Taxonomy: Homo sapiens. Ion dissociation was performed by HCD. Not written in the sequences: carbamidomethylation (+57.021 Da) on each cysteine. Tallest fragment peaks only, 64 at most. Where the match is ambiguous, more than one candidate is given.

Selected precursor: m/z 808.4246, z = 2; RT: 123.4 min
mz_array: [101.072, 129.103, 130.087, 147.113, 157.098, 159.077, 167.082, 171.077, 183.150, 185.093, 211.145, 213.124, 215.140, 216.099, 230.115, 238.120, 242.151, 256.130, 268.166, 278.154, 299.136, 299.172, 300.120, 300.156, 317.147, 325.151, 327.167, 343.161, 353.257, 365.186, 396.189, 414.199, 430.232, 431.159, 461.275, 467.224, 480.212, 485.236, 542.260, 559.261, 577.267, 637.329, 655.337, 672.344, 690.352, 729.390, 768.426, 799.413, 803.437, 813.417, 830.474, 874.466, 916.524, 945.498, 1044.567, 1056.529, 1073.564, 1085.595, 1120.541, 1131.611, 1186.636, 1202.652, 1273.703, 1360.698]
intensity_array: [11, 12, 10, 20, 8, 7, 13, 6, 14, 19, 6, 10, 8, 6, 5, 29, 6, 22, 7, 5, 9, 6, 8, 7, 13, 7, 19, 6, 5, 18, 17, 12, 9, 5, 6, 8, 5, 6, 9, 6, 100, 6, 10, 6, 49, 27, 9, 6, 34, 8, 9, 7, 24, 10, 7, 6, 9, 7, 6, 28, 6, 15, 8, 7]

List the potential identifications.
  ASPSAASQLILPDSMK 99%

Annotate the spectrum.
101.072: Q immonium; 129.103: y1-H2O; 130.087: y1-NH3; 147.113: y1; 157.098: int(SP-CO); 159.077: b2; 167.082: int(SP-H2O); 183.150: int(LP-CO); 185.093: int(SP); 211.145: int(LP); 216.099: int(SQ); 230.115: int(SAA); 238.120: b3-H2O; 242.151: int(QL); 256.130: b3; 278.154: y2; 300.120: int(PDS); 317.147: int(SAAS); 325.151: b4-H2O; 327.167: int(PSAA); 343.161: b4; 365.186: y3; 396.189: b5-H2O; 414.199: b5; 431.159: int(PDSM); 467.224: b6-H2O; 480.212: y4; 485.236: b6; 542.260: int(PSAASQ); 559.261: y5-H2O; 577.267: y5; 672.344: y6-H2O; 690.352: y6; 729.390: y14²⁺; 799.413: p-H2O²⁺; 803.437: y7; 813.417: b9; 916.524: y8; 1044.567: y9; 1131.611: y10; 1202.652: y11